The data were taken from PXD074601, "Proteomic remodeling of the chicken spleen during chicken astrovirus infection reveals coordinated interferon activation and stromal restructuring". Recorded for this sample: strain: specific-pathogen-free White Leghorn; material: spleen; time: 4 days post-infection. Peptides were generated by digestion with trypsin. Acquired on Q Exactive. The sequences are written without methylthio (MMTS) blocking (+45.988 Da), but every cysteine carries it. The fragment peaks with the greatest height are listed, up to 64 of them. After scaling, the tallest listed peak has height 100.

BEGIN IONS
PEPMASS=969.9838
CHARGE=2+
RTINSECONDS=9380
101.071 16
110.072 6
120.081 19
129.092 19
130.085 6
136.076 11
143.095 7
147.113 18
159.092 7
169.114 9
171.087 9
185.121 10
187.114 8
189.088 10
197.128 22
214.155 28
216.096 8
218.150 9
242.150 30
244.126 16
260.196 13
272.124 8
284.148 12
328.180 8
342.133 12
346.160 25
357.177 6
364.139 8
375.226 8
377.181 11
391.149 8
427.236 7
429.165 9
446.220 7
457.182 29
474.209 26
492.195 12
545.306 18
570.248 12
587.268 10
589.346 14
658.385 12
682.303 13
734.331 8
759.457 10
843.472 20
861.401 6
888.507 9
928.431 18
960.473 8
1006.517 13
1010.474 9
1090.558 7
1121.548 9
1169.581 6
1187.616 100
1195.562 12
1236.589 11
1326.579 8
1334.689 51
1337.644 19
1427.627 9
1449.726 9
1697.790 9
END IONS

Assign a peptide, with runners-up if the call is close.
1) QLCTLFPSDEGLTIDLK - 99%

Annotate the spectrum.
101.071 [a1]; 120.081 [imm F]; 130.085 [y1-NH3]; 147.113 [y1]; 214.155 [a2]; 242.150 [b2]; 260.196 [y2]; 364.139 [LCT internal]; 375.226 [y3]; 391.149 [b3]; 429.165 [PSDE internal]; 492.195 [b4]; 587.268 [b5-H2O]; 589.346 [y5]; 734.331 [b6-H2O]; 759.457 [y7]; 888.507 [y8]; 1090.558 [y10]; 1187.616 [y11]; 1334.689 [y12]; 1697.790 [y15]

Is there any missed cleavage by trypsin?
No, none.